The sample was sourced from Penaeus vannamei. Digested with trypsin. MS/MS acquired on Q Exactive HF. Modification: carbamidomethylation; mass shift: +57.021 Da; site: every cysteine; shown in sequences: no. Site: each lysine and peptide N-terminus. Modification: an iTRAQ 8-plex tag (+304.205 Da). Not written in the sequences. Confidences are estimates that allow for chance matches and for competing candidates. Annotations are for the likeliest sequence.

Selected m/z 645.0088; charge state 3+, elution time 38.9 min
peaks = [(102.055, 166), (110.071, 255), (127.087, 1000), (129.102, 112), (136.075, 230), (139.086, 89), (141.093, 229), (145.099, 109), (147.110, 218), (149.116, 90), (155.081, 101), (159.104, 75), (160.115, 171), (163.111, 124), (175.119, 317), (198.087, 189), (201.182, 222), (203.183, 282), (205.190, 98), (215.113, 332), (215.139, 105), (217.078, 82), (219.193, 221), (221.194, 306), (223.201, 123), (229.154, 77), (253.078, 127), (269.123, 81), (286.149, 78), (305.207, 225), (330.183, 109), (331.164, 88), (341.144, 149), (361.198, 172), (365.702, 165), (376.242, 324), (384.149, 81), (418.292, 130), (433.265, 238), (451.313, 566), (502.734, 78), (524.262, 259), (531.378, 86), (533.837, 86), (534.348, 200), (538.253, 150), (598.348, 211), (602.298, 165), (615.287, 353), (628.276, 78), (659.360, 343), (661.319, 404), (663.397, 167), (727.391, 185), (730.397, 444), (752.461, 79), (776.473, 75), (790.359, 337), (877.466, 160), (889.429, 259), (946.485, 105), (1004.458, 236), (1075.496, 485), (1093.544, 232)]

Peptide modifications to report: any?
The answer is yes: oxidation on M11.

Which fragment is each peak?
[(451.313, "y1"), (598.348, "y2"), (727.391, "y3"), (376.242, "b1"), (433.265, "b2"), (659.360, "b4"), (730.397, "b5"), (877.466, "b6"), (1093.544, "b8"), (534.348, "y2-CH4SO"), (776.473, "y4-CH4SO"), (946.485, "b7-H2O"), (102.055, "immonium E")]

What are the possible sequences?
AGPEAFSEIEM[Oxidation]K
How sure: almost certain, 99%

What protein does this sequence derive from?
Carboxypeptidase B (Q20AS8), residues 151 to 162; the same sequence is also encoded elsewhere (other genes: 1).